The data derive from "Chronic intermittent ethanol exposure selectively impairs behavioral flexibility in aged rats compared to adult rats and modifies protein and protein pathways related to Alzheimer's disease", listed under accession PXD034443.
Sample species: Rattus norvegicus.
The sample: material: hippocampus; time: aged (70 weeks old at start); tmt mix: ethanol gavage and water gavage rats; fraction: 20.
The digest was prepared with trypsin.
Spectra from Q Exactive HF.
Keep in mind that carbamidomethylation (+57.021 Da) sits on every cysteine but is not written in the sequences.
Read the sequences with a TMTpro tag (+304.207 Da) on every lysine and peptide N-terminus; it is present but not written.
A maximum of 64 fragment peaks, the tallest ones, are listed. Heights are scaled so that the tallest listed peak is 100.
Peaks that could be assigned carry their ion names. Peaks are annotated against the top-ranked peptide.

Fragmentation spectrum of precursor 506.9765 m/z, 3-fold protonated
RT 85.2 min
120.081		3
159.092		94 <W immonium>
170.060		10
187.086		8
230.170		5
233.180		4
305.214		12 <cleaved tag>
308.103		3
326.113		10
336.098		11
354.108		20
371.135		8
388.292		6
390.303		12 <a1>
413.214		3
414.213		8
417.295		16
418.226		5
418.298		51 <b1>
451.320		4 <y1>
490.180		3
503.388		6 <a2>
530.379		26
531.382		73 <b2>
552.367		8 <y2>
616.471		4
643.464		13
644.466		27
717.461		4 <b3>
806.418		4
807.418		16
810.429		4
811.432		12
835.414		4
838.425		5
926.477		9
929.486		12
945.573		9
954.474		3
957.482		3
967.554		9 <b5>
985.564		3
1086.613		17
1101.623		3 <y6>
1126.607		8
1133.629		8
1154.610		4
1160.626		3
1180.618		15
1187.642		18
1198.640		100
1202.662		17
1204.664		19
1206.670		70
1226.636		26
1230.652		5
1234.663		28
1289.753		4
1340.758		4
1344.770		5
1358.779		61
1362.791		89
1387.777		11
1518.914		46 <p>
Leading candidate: LLWIDTK plus a sodium ion in place of a proton (+21.982 Da), site not determined
Estimated probability: 0.90
Not ruled out: none found